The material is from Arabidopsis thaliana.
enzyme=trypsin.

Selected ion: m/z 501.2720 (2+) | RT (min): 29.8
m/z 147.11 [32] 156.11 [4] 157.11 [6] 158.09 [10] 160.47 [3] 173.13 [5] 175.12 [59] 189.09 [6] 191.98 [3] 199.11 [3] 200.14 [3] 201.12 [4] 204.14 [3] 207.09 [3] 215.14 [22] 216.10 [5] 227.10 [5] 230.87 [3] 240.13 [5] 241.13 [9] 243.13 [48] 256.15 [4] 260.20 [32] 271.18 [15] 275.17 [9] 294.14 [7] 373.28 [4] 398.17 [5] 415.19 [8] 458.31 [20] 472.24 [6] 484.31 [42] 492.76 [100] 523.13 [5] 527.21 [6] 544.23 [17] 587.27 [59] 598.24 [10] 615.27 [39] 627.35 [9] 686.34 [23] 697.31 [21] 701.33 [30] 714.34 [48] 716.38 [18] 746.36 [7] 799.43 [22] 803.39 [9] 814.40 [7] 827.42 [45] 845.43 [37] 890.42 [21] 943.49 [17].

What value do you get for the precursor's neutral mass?
1000.529 Da, the result of (m/z minus 1.00728) times 2.

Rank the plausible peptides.
REEEAVLR [0.99]

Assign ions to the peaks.
m/z 157.11: y1-18
m/z 158.09: y1-17
m/z 175.12: y1
m/z 271.18: y2-17
m/z 398.17: b3-17
m/z 415.19: b3
m/z 458.31: y4
m/z 492.76: parent-17^2
m/z 527.21: b4-17
m/z 544.23: b4
m/z 587.27: a5
m/z 598.24: b5-17
m/z 615.27: b5
m/z 686.34: a6
m/z 697.31: b6-17
m/z 714.34: b6
m/z 716.38: y6
m/z 799.43: a7
m/z 827.42: b7
m/z 845.43: y7

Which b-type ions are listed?
b3, b4, b5, b6 and b7.

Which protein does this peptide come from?
Serine/threonine-protein kinase TOUSLED (TOUSLED, Q39238), residues 365 to 372; the same sequence is also encoded elsewhere (other genes: 1).

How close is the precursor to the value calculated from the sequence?
Calculated m/z: 501.2724; error: -0.7 ppm.

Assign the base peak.
At m/z 492.76: parent-17^2, corresponding to the whole peptide after loss of ammonia.